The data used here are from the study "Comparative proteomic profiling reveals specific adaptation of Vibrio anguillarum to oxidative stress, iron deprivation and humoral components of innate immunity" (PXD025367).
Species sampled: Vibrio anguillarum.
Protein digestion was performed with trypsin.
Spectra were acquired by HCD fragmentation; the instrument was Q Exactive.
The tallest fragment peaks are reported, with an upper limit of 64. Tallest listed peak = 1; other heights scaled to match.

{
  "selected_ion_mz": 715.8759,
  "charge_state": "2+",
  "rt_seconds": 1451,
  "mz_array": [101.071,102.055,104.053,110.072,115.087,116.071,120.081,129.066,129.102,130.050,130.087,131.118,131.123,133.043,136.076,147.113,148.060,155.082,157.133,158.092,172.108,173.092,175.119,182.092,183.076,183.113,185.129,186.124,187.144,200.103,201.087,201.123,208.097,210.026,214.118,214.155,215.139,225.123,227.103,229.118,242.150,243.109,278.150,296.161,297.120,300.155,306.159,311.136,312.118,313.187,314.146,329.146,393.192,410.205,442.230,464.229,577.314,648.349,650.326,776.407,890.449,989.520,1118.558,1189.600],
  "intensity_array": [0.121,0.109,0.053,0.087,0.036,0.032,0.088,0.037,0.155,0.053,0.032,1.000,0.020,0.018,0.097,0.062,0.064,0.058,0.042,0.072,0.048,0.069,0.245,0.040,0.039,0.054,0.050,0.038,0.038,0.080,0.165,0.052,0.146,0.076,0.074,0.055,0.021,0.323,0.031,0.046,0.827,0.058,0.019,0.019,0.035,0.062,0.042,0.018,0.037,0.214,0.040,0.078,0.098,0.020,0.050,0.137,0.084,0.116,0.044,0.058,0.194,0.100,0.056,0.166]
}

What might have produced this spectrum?
LQAEVNQALASMR
How sure: high, 99%

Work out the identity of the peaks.
242.150 b2
225.123 b2-NH3
175.119 y1
313.187 b3
890.449 y8
1189.600 y11
201.087 int AE
464.229 y4
101.071 immonium Q
648.349 y6
102.055 immonium E
989.520 y9
393.192 y3
577.314 y5
200.103 int QA
329.146 int QAE
214.118 int VN
158.092 y1-NH3
173.092 int AE-CO
300.155 int AEV
776.407 y7
243.109 int NQ
1118.558 y10
214.155 a2
104.053 immonium M
201.123 int EV-CO
442.230 b4
185.129 int AL
172.108 int QA-CO
229.118 int EV
650.326 y12-H2O(2+)
157.133 int AL-CO
306.159 y2
314.146 int NQA
183.076 int AE-H2O
186.124 int VN-CO
296.161 b3-NH3
311.136 int QAE-H2O

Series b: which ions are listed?
b2, b3 and b4.

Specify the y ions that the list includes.
y1, y2, y3, y4, y5, y6, y7, y8, y9, y10 and y11.